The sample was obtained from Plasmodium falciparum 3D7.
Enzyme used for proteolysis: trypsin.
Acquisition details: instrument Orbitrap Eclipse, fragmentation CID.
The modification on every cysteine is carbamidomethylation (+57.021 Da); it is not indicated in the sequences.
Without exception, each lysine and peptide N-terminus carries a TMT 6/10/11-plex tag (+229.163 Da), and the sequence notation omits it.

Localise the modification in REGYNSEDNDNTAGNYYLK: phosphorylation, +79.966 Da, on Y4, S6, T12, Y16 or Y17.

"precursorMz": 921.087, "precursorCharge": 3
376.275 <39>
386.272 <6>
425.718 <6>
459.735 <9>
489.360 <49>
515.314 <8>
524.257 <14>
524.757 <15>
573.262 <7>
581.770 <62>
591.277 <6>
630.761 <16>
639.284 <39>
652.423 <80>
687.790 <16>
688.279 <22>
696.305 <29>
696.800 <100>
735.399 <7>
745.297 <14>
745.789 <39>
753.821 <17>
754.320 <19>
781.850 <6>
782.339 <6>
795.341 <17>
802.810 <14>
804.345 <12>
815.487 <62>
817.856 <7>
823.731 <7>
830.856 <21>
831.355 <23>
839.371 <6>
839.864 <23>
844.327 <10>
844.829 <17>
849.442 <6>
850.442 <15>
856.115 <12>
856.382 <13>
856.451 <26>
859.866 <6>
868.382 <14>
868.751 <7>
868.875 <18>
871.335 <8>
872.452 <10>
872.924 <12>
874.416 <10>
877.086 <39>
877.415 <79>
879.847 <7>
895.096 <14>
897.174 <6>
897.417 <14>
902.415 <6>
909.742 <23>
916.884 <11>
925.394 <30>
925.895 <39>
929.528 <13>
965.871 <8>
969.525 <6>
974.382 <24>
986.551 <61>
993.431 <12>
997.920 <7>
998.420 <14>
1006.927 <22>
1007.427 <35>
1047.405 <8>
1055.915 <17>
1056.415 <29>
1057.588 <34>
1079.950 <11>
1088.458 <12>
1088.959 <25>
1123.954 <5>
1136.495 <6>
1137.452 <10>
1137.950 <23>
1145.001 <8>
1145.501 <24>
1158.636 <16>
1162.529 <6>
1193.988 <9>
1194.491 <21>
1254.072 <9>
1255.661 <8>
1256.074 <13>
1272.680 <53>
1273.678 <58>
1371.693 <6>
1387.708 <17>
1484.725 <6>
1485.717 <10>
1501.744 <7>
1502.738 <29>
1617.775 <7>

Localized to S6: REGYNS[+79.9663]EDNDNTAGNYYLK. S6 accounts for b4 at 735.399 and b5 at 849.442, which Y4 cannot do. S6, not T12, is consistent with y8 at 1158.636, y9 at 1272.680 and y10 at 1387.708. Take y4 at 815.487, y6 at 986.551 and y9 at 1272.680: this evidence fits S6 and not Y16.

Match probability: 0.99
What each peak is: y1 at 376.275, b1 at 386.272, b6-H3PO4++ at 459.735, y2 at 489.360, b2 at 515.314, b7-H3PO4++ at 524.257, b7-H3PO4++ M+1 at 524.757, b8-H3PO4++ at 581.770, b8++ at 630.761, y3 at 652.423, b10-H3PO4++ at 696.305, b4 at 735.399, b10++ at 745.297, y4 at 815.487, b13-H3PO4++ at 839.371, b12-NH3++ at 844.327, b12-NH3++ M+1 at 844.829, b5 at 849.442, b13-NH3++ at 879.847, y5 at 929.528, y6-NH3 at 969.525, y6 at 986.551, b6-H2O at 998.420, y7 at 1057.588, y8 at 1158.636, b8-H3PO4 at 1162.529, y9-NH3 at 1255.661, y9 at 1272.680, y9 M+1 at 1273.678, y10 at 1387.708, y11-NH3 at 1484.725, y11-NH3 M+1 at 1485.717, y11 at 1501.744